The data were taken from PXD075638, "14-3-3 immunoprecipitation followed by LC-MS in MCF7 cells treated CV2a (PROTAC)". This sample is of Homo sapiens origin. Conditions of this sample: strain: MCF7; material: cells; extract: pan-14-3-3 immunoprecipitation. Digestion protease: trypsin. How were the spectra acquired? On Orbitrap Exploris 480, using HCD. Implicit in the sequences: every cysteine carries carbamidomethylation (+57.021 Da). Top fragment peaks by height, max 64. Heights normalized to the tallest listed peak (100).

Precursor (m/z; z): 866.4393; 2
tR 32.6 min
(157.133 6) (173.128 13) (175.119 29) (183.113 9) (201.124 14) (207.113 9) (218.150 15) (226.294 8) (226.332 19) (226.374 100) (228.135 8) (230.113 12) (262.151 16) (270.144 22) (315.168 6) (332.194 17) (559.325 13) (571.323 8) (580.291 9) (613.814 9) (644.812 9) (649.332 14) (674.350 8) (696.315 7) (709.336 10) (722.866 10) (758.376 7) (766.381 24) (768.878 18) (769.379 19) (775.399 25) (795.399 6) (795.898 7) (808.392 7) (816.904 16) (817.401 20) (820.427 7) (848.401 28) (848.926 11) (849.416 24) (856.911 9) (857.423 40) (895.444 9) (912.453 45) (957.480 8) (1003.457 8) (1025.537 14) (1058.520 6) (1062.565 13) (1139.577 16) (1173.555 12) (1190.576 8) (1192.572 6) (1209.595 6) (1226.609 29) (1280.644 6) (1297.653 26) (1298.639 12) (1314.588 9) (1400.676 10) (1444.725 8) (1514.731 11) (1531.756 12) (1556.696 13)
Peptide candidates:
1) VTSFASNLHTDNLNAK, almost certain, 99%
Calculated mass: 1730.8588 Da; Mass error: +3.0 ppm; Intensity explained: 55%; Bonds covered: 13 of 15; Order not shown by the fragments: N12-L13, A15-K16
Peak identities:
173.128  a2+
183.113  b2-H2O+
201.124  b2+
218.150  y2+
228.135  int(NL)
270.144  b3-H2O+
315.168  y3-NH3+
332.194  y3+
559.325  y5+
613.814  y11++
649.332  y12++
674.350  y6+
722.866  y13++
758.376  y7-NH3+
766.381  y14++
775.399  y7+
808.392  y15-NH3++
816.904  y15++
817.401  y15++ iso1
820.427  b8+
857.423  prec-H2O++
895.444  y8-NH3+
912.453  y8+
957.480  b9+
1025.537  y9+
1058.520  b10+
1139.577  y10+
1173.555  b11+
1209.595  y11-NH3+
1226.609  y11+
1280.644  y12-NH3+
1297.653  y12+
1400.676  b13+
1444.725  y13+
1514.731  b14+
1531.756  y14+